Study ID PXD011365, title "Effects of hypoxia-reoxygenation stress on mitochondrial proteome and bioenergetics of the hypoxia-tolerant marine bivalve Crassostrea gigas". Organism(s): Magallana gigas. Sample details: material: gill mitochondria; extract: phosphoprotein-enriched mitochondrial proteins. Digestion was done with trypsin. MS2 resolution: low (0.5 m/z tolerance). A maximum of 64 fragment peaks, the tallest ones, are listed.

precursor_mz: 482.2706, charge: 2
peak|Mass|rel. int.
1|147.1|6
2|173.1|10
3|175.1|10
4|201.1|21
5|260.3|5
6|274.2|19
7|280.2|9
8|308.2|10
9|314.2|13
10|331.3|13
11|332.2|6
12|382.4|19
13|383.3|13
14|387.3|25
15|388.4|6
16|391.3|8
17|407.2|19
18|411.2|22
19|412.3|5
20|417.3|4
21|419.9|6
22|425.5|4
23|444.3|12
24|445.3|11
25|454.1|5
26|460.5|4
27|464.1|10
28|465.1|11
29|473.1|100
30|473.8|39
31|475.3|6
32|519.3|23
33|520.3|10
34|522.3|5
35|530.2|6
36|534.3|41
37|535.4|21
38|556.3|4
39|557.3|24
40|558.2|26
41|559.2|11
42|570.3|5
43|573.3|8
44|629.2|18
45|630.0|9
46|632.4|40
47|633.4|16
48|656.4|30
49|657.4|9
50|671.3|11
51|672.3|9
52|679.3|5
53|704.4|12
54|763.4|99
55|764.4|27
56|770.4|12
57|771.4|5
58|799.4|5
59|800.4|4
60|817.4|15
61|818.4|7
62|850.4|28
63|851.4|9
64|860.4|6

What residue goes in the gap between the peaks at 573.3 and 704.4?
The gap is 131.1, which matches methionine (M), residue mass 131.0.

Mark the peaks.
147.1 y(1); 391.3 y(3); 519.3 y(4); 632.4 y(5); 763.4 y(6); 382.4 y(6)^2; 850.4 y(7); 201.1 b(2); 573.3 b(5); 704.4 b(6); 817.4 b(7); 314.2 b(3)-H2O; 556.3 b(5)-NH3; 799.4 b(7)-H2O; 173.1 a(2); 473.1 precursor-H2O^2; 520.3 y(4) iso1; 633.4 y(5) iso1; 764.4 y(6) iso1; 818.4 b(7) iso1; 851.4 y(7) iso1

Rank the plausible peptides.
LSMLQMIK
Probability: 99%
Could also be: n/a

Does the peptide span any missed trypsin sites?
Zero.

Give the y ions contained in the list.
y1, y3, y4, y5, y6 and y7.

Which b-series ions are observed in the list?
b2, b5, b6 and b7.